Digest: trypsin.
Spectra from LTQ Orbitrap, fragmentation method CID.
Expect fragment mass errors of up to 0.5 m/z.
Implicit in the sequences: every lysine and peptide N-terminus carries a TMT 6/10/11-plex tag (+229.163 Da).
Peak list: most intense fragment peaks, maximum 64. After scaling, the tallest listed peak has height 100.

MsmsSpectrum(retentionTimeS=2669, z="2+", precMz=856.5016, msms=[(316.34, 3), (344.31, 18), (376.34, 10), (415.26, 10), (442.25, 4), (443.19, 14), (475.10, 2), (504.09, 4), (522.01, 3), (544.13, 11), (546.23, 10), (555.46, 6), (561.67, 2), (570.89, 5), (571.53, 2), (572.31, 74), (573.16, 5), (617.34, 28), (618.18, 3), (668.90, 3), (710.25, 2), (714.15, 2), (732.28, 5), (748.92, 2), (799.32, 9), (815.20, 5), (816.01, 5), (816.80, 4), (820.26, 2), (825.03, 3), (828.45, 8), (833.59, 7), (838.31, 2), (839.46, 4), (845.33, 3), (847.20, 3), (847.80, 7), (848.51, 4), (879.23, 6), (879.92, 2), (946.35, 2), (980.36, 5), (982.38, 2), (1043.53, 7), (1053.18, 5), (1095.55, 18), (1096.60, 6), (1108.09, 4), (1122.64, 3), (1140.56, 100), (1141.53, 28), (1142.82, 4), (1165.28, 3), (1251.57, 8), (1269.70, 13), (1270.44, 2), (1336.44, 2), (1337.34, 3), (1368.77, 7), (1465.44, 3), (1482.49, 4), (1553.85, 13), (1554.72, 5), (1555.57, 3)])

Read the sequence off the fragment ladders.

With m/z 856.5016 and charge 2+, the precursor has a neutral mass of 1710.989 Da.

y ions: C-terminus first, starting mass water plus a proton (19.018):
y1 376.34: +357.32 = K(+229.16)
y3 617.34: +241.00 = a mass that would fit L/I + Q
y4 732.28: +114.94 = D
y5 833.59: +101.31 = T
y7 1043.53: +209.94 = a mass that would fit L/I + P
y8 1140.56: +97.03 = P
y9 1269.70: +129.14 = E
y10 1368.77: +99.07 = V
From the last y ion to the whole peptide (MH+): 343.23 = N with the terminal +229.16

b series, reading in from the N-terminus, initial value a proton (1.007):
b1 344.31: +343.30 = N with the terminal +229.16
b2 443.19: +98.88 = V
b3 572.31: +129.12 = E
b? 980.36: +408.05 = an open gap
b? 1095.55: +115.19 = D
Remaining mass between the last b ion and MH+ - H2O: 598.44 = an open gap

That gives NVEP{209.94}TD{241.00}K; these steps do not settle the rest.

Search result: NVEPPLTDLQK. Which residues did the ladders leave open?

PL accounts for the 209.94 gap (calc. 210.137).
LQ accounts for the 241.00 gap (calc. 241.143).
Peptide mass: 1710.992 Da (calculated).

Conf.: confident, 99%
Ions assigned: y8 = 1140.56 | b3 = 572.31 | y3 = 617.34 | y8+i = 1141.53 | b8 = 1095.55 | b1 = 344.31 | b2 = 443.19 | y9 = 1269.70 | a3 = 544.13 | y1 = 376.34 | a2 = 415.26 | y9-H2O = 1251.57 | y5 = 833.59 | y7 = 1043.53 | y10 = 1368.77 | b8+i = 1096.60 | b7 = 980.36 | b3+i = 573.16 | y8^2 = 570.89 | y4 = 732.28 | y8-H2O = 1122.64 | a1 = 316.34 | y3+i = 618.18